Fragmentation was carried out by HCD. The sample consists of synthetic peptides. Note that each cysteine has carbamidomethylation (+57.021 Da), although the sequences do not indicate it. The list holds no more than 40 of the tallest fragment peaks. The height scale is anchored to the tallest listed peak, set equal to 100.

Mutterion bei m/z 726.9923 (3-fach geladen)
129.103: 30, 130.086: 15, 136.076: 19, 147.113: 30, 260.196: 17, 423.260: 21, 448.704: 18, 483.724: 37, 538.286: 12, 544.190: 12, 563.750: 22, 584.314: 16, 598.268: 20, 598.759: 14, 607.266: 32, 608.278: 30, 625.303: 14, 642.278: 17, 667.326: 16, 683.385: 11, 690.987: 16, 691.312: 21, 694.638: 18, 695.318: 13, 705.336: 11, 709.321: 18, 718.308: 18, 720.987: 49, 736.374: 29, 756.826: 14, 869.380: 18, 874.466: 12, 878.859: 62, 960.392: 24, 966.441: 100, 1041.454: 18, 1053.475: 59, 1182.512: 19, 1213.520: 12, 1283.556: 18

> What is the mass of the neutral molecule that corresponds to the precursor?
2177.955 Da, from (m/z − 1.00728) × 3.

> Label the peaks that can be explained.
966.441	y8
878.859	b16++
1053.475	y9
720.987	parent-H2O+++
483.724	y8++
607.266	b11++
608.278	b6
147.113	y1
129.103	y1-H2O
736.374	b7
960.392	b17++
563.750	b10++
423.260	y3
598.268	b11-H2O++
136.076	immonium Y
1182.512	y10
448.704	b8++
1283.556	y11
869.380	y7
1041.454	y18++
694.638	y18+++
642.278	y11++
260.196	y2
667.326	y5
130.086	y1-NH3
756.826	b14++
598.759	b11-NH3++
544.190	int PSDED
538.286	y4
1213.520	b11

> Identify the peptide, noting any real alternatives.
PPNNGQKCTESPSDEDYIK (confident, 99%)